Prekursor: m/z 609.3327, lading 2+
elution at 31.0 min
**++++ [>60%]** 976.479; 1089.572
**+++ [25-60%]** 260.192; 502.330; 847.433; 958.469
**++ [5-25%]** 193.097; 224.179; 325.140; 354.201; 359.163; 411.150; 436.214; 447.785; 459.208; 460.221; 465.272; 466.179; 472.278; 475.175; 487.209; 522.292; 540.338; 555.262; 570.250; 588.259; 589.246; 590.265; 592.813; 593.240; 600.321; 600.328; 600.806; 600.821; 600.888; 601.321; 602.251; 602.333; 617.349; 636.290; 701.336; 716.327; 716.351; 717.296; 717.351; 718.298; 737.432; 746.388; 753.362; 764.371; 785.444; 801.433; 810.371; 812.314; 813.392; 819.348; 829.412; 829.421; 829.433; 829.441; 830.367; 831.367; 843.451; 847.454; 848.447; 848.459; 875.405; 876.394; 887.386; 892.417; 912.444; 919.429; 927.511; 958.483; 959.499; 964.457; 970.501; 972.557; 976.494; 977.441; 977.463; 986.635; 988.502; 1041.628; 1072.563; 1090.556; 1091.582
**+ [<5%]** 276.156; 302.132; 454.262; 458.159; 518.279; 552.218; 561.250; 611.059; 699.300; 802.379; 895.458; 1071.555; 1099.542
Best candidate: KIETEDLELK (confidence 99%)
Chemical formula: C53H92N12O20
Calculated monoisotopic mass: 1216.6551 Da
Precursor mass error: -3.5 ppm
Cleavages seen: 9 of 9
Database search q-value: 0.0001
Protein match: Phosphoserine phosphatase (NEF87_004048, A0ABY6HWM6)
Protein positions: 229-238
Species: Candidatus Lokiarchaeum
Order taken from the database: none
Ions assigned: 224.179 = b2-H2O; 260.192 = y2; 354.201 = b3-NH3; 454.262 = b4-H2O; 459.208 = internal-TEDL; 472.278 = b4; 502.330 = y4; 600.321 = y5-NH3; 600.328 = parent-H2O^2+; 600.821 = parent-NH3^2+; 601.321 = b5; 617.349 = y5; 716.351 = b6; 746.388 = y6; 801.433 = a7; 829.433 = b7; 847.433 = y7; 958.469 = b8; 976.479 = y8; 1071.555 = b9; 1089.572 = y9

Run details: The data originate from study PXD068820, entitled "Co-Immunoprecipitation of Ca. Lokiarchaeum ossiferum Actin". The sample comes from Candidatus Lokiarchaeum ossiferum. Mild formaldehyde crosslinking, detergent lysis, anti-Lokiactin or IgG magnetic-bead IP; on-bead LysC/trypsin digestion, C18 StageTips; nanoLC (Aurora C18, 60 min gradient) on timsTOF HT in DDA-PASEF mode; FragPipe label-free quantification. Conditions of this sample: material: formaldehyde-crosslinked cell lysate; treatment: anti-Lokiactin antibody pull-down; extract: immunoprecipitation, on-bead digest. Protease: trypsin. Note that the instrument was timsTOF HT.